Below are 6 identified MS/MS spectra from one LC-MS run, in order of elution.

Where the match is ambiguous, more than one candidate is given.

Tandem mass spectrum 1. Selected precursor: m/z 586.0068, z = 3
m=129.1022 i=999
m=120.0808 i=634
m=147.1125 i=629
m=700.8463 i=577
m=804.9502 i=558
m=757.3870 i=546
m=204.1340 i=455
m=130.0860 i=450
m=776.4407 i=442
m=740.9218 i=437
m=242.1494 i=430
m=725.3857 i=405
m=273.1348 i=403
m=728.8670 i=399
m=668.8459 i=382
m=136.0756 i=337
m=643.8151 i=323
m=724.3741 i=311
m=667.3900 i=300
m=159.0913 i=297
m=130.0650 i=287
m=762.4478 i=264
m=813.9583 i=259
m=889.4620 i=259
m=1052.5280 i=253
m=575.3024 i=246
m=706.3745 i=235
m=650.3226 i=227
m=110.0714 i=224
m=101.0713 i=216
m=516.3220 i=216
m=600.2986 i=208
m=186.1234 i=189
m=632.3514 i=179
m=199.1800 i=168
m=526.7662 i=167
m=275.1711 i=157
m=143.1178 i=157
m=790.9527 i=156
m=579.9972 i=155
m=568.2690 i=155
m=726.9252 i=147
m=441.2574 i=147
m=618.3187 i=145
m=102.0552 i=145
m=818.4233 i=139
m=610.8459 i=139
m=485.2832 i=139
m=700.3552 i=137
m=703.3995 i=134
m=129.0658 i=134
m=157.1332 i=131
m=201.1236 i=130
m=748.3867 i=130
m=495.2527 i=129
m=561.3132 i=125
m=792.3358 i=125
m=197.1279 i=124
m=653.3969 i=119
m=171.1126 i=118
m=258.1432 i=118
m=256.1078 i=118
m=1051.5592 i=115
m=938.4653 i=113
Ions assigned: [(147.1125, "y1"), (204.1340, "y2"), (275.1711, "y3"), (516.3220, "y9^2+"), (441.2574, "b4"), (724.3741, "b7"), (561.3132, "b10^2+"), (610.8459, "b11^2+"), (667.3900, "b12^2+"), (740.9218, "b13^2+"), (776.4407, "b14^2+"), (804.9502, "b15^2+"), (129.1022, "y1-18"), (130.0860, "y1-17"), (186.1234, "y2-18"), (258.1432, "y3-17"), (726.9252, "y14-18^2+"), (790.9527, "y15-18^2+"), (579.9972, "parent-17^3+"), (101.0713, "imm(Q)"), (120.0808, "imm(F)")]
Putative peptide: RQGVPADQLRVIFAGK picked at isotope +1 [0.99]
Formula: C78H131N25O21

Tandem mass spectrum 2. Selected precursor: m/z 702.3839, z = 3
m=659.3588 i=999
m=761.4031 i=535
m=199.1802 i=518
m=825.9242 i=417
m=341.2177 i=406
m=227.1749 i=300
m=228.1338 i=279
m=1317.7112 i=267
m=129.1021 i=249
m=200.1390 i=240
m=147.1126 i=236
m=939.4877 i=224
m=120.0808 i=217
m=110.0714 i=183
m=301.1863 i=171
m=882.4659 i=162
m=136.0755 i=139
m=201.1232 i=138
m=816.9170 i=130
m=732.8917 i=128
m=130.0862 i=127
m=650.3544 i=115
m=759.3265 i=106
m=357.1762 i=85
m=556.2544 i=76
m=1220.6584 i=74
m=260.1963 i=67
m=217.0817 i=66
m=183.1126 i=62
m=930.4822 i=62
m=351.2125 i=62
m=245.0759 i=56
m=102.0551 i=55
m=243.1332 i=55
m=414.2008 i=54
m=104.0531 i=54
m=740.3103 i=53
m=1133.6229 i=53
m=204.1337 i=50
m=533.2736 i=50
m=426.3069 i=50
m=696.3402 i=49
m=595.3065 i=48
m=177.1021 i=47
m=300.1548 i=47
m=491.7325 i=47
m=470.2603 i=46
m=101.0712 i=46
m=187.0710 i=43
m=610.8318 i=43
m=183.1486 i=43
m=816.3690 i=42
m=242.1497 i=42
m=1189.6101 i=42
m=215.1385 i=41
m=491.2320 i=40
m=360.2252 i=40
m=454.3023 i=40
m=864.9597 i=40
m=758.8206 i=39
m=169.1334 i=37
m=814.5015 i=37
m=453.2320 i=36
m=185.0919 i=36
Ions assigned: [(147.1126, "y1"), (260.1963, "y2"), (1133.6229, "y11"), (1220.6584, "y12"), (610.8318, "y12^2+"), (1317.7112, "y13"), (659.3588, "y13^2+"), (732.8917, "y14^2+"), (761.4031, "y15^2+"), (825.9242, "y16^2+"), (882.4659, "y17^2+"), (939.4877, "y18^2+"), (227.1749, "b2"), (341.2177, "b3"), (454.3023, "b4"), (129.1021, "y1-18"), (130.0862, "y1-17"), (201.1232, "y4-17^2+"), (650.3544, "y13-18^2+"), (816.9170, "y16-18^2+"), (930.4822, "y18-18^2+"), (199.1802, "a2"), (426.3069, "a4"), (185.0919, "PS internal"), (187.0710, "EG internal"), (200.1390, "LN-28 internal"), (215.1385, "TL internal"), (228.1338, "LN internal"), (243.1332, "LE internal"), (300.1548, "LEG internal"), (357.1762, "NLE internal"), (414.2008, "NLEG internal"), (470.2603, "LNLE internal"), (101.0712, "imm(Q)"), (102.0551, "imm(E)"), (120.0808, "imm(F)")]
Putative peptide: LLNLEGFPSGSQSRLSGTLK picked at isotope +1 [0.99]
Formula: C92H154N26O30

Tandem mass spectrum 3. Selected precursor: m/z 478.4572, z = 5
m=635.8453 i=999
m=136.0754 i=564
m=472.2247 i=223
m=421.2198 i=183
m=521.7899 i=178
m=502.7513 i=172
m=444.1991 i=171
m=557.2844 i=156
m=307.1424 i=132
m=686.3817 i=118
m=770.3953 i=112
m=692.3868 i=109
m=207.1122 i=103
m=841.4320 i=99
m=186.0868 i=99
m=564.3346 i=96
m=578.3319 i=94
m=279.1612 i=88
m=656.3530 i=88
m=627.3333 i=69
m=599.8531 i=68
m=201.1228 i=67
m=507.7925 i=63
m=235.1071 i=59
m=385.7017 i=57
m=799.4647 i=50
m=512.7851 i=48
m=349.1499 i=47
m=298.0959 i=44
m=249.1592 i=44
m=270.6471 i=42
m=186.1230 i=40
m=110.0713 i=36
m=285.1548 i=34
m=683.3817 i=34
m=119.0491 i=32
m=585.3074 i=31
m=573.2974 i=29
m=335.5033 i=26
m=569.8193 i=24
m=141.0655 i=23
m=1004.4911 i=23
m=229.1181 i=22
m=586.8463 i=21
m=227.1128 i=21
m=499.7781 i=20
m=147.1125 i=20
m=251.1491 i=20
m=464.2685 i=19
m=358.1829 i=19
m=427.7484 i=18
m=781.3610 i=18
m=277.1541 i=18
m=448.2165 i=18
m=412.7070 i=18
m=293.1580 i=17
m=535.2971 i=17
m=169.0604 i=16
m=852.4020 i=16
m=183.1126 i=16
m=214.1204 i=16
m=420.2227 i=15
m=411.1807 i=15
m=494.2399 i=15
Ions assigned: [(147.1125, "y1"), (307.1424, "y2"), (444.1991, "y3"), (557.2844, "y4"), (656.3530, "y5"), (770.3953, "y6"), (385.7017, "y6^2+"), (841.4320, "y7"), (421.2198, "y7^2+"), (1004.4911, "y8"), (502.7513, "y8^2+"), (335.5033, "y8^3+"), (358.1829, "b3"), (472.2247, "b4"), (585.3074, "b5"), (293.1580, "b5^2+"), (427.7484, "b7^2+"), (521.7899, "b9^2+"), (578.3319, "b10^2+"), (635.8453, "b11^2+"), (692.3868, "b12^2+"), (412.7070, "y7-17^2+"), (494.2399, "y8-17^2+"), (227.1128, "b2-17"), (512.7851, "b9-18^2+"), (569.8193, "b10-17^2+"), (627.3333, "b11-17^2+"), (683.3817, "b12-18^2+"), (183.1126, "SL-18 internal"), (186.0868, "AN internal"), (201.1228, "SL internal"), (207.1122, "YA-28 internal"), (229.1181, "LD internal"), (235.1071, "YA internal"), (249.1592, "LY-28 internal"), (251.1491, "IH internal"), (277.1541, "LY internal"), (285.1548, "ANV internal"), (298.0959, "HC[Carbamidomethyl] internal"), (349.1499, "YAN internal"), (411.1807, "IHC[Carbamidomethyl] internal"), (448.2165, "YANV internal"), (110.0713, "imm(H)"), (136.0754, "imm(Y)")]
Putative peptide: SRNNILRTSLDLYANVIHC[Carbamidomethyl]K picked at isotope +1 [0.99]
Formula: C102H171N33O31S

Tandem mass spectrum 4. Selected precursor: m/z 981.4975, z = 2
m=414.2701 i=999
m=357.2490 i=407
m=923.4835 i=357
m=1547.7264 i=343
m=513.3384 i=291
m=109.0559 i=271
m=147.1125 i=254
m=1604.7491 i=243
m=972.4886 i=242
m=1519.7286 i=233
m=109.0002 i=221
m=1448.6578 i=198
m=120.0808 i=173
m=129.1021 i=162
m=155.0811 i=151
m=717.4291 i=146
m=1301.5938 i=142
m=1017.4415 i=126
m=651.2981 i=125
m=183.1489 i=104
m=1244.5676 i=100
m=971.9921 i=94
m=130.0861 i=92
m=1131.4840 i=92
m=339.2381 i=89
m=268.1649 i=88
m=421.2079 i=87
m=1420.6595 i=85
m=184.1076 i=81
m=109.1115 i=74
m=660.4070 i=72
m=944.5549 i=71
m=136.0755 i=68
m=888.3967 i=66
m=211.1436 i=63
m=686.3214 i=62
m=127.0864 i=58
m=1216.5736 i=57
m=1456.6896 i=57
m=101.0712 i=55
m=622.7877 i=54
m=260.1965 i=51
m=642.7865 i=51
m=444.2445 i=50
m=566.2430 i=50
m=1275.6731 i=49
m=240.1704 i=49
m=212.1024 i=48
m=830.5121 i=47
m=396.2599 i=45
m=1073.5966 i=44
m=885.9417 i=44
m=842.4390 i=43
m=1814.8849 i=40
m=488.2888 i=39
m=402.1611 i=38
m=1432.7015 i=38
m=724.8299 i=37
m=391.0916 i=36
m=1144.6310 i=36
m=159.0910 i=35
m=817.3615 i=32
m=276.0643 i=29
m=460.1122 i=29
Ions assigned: [(147.1125, "y1"), (260.1965, "y2"), (357.2490, "y3"), (414.2701, "y4"), (513.3384, "y5"), (660.4070, "y6"), (717.4291, "y7"), (830.5121, "y8"), (944.5549, "y9"), (1073.5966, "y10"), (1144.6310, "y11"), (1275.6731, "y12"), (923.4835, "y17^2+"), (402.1611, "b4"), (686.3214, "b6"), (817.3615, "b7"), (888.3967, "b8"), (1017.4415, "b9"), (1131.4840, "b10"), (566.2430, "b10^2+"), (1244.5676, "b11"), (622.7877, "b11^2+"), (1301.5938, "b12"), (651.2981, "b12^2+"), (1448.6578, "b13"), (724.8299, "b13^2+"), (1547.7264, "b14"), (1604.7491, "b15"), (1814.8849, "b17"), (129.1021, "y1-18"), (130.0861, "y1-17"), (339.2381, "y3-18"), (396.2599, "y4-18"), (642.7865, "b12-17^2+"), (1216.5736, "a11"), (1420.6595, "a13"), (1519.7286, "a14"), (971.9921, "parent-18^2+"), (972.4886, "parent-17^2+"), (127.0864, "GP-28 internal"), (155.0811, "GP internal"), (183.1489, "PL-28 internal"), (211.1436, "PL internal"), (268.1649, "GPL internal"), (101.0712, "imm(Q)"), (120.0808, "imm(F)")]
Putative peptide: DSQAQRMAENLGFVGPLK picked at isotope +1 [0.99]
Formula: C84H137N25O27S

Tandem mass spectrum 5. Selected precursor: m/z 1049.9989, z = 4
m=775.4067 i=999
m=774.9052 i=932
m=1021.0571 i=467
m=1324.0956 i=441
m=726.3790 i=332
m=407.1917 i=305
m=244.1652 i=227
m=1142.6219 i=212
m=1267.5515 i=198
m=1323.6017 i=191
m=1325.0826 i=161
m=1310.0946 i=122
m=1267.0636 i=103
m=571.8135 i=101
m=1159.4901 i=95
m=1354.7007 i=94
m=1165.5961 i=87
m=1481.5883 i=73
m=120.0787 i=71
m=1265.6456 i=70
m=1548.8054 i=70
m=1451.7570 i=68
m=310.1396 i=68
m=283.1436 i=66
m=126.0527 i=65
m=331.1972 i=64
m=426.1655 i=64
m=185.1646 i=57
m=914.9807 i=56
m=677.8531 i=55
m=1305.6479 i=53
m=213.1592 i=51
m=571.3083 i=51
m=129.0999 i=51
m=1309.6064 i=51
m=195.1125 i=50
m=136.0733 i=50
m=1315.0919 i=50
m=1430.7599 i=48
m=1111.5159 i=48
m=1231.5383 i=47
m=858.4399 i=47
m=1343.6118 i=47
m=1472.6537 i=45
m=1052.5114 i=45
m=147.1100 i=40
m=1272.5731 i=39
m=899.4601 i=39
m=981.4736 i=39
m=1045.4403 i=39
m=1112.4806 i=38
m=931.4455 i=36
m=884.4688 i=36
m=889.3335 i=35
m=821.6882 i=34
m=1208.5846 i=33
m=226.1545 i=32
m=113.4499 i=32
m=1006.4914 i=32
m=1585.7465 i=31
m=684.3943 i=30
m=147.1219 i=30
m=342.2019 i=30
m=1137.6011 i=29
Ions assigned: [(147.1100, "y1"), (244.1652, "y2"), (1142.6219, "y10"), (571.8135, "y10^2+"), (1354.7007, "y12"), (677.8531, "y12^2+"), (1451.7570, "y13"), (726.3790, "y13^2+"), (1548.8054, "y14"), (774.9052, "y14^2+"), (426.1655, "b3"), (889.3335, "b7"), (1481.5883, "b12"), (1231.5383, "b21^2+"), (1267.0636, "b22^2+"), (1323.6017, "b23^2+"), (226.1545, "y2-18"), (1315.0919, "b23-17^2+"), (283.1436, "a2"), (195.1125, "PP internal"), (310.1396, "PPD internal"), (407.1917, "PPPD internal"), (120.0787, "imm(F)"), (136.0733, "imm(Y)"), (775.4067, "y14^2+ iso1"), (1324.0956, "b23^2+ iso1")]
Putative peptide: FYDANYDGKEYDPVEARQGQDAIPPPDPGEQIFNLPK picked at isotope +3 [0.90]
Formula: C189H273N47O62

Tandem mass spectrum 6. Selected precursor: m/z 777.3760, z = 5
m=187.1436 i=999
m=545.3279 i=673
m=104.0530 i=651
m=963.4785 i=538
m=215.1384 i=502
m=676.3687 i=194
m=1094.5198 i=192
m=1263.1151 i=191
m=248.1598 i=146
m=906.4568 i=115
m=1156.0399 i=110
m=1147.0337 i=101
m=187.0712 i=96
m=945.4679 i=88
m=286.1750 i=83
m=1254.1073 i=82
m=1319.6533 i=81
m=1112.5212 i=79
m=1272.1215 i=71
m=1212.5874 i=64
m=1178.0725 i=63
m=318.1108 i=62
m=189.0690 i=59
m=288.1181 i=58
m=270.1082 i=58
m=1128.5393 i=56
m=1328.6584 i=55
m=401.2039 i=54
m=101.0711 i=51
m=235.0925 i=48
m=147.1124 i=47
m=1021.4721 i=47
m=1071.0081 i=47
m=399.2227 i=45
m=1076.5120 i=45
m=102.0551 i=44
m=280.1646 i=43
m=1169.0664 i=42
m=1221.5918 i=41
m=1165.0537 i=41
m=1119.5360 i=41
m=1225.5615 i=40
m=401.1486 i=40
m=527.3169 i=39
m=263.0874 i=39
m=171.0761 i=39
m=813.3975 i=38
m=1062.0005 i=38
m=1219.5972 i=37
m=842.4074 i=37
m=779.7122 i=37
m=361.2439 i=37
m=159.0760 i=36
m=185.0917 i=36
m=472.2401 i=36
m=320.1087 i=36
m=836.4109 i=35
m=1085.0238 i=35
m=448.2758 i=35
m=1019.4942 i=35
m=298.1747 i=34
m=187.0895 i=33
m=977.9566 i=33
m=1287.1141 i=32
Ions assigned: [(147.1124, "y1"), (248.1598, "y2"), (361.2439, "y3"), (448.2758, "y4"), (545.3279, "y5"), (676.3687, "y6"), (906.4568, "y8"), (963.4785, "y9"), (1094.5198, "y10"), (1225.5615, "y11"), (813.3975, "y15^2+"), (215.1384, "b2"), (286.1750, "b3"), (401.2039, "b4"), (472.2401, "b5"), (1085.0238, "b20^2+"), (1128.5393, "b21^2+"), (1178.0725, "b22^2+"), (1272.1215, "b24^2+"), (1328.6584, "b25^2+"), (527.3169, "y5-18"), (945.4679, "y9-18"), (1076.5120, "y10-18"), (1119.5360, "b21-18^2+"), (1169.0664, "b22-18^2+"), (1219.5972, "b23-18^2+"), (1263.1151, "b24-18^2+"), (1319.6533, "b25-18^2+"), (187.1436, "a2"), (159.0760, "AD-28 internal"), (185.0917, "PS internal"), (187.0712, "AD internal"), (189.0690, "MG internal"), (235.0925, "MM-28 internal"), (263.0874, "MM internal"), (270.1082, "GET-18 internal"), (280.1646, "PSI-18 internal"), (288.1181, "GET internal"), (298.1747, "PSI internal"), (318.1108, "MGE internal"), (320.1087, "MMG internal"), (399.2227, "PSIT internal"), (101.0711, "imm(Q)"), (102.0551, "imm(E)"), (104.0530, "imm(M)")]
Putative peptide: TLADAEGDVFRGLQVVEHAC[Carbamidomethyl]SVTSLMMGETMPSITK picked at isotope +2 [0.99]
Formula: C164H270N44O56S4

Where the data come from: Biological source: Homo sapiens. Recorded for this sample: material: brain; extract: sarkosyl-insoluble fraction; method: label-free LC-MS/MS, Q Exactive Plus. Peptides were produced with trypsin as the protease. The spectra were recorded with HCD fragmentation.